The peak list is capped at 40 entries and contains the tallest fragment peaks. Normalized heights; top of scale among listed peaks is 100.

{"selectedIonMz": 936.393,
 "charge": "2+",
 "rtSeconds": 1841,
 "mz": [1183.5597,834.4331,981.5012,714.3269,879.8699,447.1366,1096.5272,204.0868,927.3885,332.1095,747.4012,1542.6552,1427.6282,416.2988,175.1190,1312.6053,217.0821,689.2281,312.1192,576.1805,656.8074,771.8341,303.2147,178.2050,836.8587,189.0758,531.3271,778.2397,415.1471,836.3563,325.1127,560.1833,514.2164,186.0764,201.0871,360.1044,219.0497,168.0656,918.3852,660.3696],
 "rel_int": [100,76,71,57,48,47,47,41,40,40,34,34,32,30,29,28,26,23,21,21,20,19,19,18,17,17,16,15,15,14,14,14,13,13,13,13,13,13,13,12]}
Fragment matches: y1 +R = 175.1190; y2 +K = 303.2147; y3 +I = 416.2988; y4 +D = 531.3271; y5 +E = 660.3696; y6 +S = 747.4012; y7 +S = 834.4331; y8 +F = 981.5012; y9 +D = 1096.5272; y10 +S = 1183.5597; y11 +E = 1312.6053; y11++ = 656.8074; y12 +D = 1427.6282; y12++ = 714.3269; y13 +D = 1542.6552; y13++ = 771.8341; y14++ +E = 836.3563; y15++ +S = 879.8699; b2 +[Acetyl]-AS = 201.0871; b5 +EDD = 560.1833; b6 +E = 689.2281; b3-H2O = 312.1192; p-H2O++ = 927.3885; int. SE = 217.0821; int. SED = 332.1095; int. EDD = 360.1044; int. SEDD = 447.1366; y14++ 13C = 836.8587
Match: [Acetyl]-ASEDDESDFSSEDIKR
Certainty: 0.99
Backbone bonds with an ion: 15 of 15 | Organism: Physcomitrium patens | Observed mass: 1870.771 Da | Order not fixed by the main ion series: none

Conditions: Sample origin: Physcomitrium patens. Experimental condition: material: gametophore; extract: endogenous peptides. Protease: none. Instrument and fragmentation method: Q Exactive HF, HCD.